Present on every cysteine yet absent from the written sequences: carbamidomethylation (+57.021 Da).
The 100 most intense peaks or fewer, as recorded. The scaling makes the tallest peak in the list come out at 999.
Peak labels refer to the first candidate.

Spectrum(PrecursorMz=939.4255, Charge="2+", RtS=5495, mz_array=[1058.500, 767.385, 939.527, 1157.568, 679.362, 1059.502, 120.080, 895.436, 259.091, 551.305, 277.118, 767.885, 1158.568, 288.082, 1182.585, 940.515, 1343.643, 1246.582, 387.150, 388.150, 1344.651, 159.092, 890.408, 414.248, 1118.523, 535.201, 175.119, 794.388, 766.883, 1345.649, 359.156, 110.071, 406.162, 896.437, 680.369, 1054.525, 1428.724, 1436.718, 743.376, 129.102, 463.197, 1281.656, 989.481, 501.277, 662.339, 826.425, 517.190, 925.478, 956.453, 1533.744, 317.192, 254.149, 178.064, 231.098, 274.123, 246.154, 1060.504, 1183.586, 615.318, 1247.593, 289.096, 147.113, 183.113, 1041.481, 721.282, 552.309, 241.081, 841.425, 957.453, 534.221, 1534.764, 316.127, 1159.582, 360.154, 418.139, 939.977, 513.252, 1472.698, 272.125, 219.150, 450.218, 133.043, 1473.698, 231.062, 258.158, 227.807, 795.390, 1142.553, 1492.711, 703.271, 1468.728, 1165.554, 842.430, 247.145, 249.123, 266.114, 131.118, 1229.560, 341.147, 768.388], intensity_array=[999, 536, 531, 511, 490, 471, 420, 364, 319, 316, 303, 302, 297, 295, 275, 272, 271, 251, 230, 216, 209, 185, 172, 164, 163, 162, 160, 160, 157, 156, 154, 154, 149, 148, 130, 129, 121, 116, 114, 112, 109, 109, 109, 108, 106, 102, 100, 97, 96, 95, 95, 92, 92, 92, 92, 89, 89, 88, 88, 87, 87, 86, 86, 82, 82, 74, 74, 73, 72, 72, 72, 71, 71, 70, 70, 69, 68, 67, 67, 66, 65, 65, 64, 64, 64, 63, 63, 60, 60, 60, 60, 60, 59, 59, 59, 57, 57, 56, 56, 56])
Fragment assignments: 175.119 is y1, 246.154 is y2, 317.192 is y3, 551.305 is y5, 679.362 is y6, 794.388 is y7, 895.436 is y8, 1058.500 is y9, 1157.568 is y10, 1343.643 is y11, 1472.698 is y12, 259.091 is b2, 406.162 is b3, 535.201 is b4, 721.282 is b5, 662.339 is y6-NH3, 1041.481 is y9-NH3, 241.081 is b2-H2O, 517.190 is b4-H2O, 703.271 is b5-H2O, 231.098 is a2, 249.123 is int. EF-CO, 277.118 is int. EF, 316.127 is int. EW, 341.147 is int. DQP, 463.197 is int. FEW, 110.071 is imm H, 120.080 is imm F, 159.092 is imm W, 552.309 is y5 isotope, 680.369 is y6 isotope, 795.390 is y7 isotope, 896.437 is y8 isotope, 1059.502 is y9 isotope, 1060.504 is y9 2nd isotope, 1158.568 is y10 isotope, 1344.651 is y11 isotope, 1345.649 is y11 2nd isotope, 1473.698 is y12 isotope
Candidate sequences: {"EEFEWVYTDQPHAAR": "almost certain, 99%"}
PTMs: none
Intensity explained: 51%
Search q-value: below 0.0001
Species: Mus musculus
Precursor neutral mass: 1876.836 Da

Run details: Sample source (organism): Mus musculus. The protease here was trypsin. Spectra were recorded on Orbitrap Exploris 480 using HCD fragmentation.